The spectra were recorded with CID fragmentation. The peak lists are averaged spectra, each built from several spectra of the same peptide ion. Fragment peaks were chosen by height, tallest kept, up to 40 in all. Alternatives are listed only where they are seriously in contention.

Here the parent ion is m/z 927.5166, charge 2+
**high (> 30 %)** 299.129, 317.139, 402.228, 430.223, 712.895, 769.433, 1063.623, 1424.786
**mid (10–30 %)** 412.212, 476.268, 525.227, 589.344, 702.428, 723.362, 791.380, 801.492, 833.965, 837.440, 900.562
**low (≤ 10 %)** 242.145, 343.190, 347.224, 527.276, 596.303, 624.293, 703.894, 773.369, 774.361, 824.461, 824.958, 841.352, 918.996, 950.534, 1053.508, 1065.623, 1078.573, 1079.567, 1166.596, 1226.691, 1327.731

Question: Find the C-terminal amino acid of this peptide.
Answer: Lysine (K)

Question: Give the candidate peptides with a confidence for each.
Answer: STQIPTYYVVLLESIK (0.99)

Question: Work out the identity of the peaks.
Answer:
internal-QI: 242.145
b3-H2O: 299.129
b3: 317.139
internal-TQI: 343.190
y3: 347.224
a4: 402.228
b4-H2O: 412.212
b4: 430.223
y4: 476.268
internal-PTYY: 525.227
b5: 527.276
y5: 589.344
internal-PTYYV: 624.293
y6: 702.428
y12-H2O²⁺: 703.894
y12²⁺: 712.895
internal-PTYYVV: 723.362
y13²⁺: 769.433
b7-H2O: 773.369
b7-NH3: 774.361
b7: 791.380
y7: 801.492
y14-H2O²⁺: 824.461
y14-NH3²⁺: 824.958
y8: 900.562
parent-NH3²⁺: 918.996
b9: 1053.508
y9: 1063.623
y10: 1226.691
y11: 1327.731
y12: 1424.786

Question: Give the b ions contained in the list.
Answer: b3, b4, b5, b7 and b9.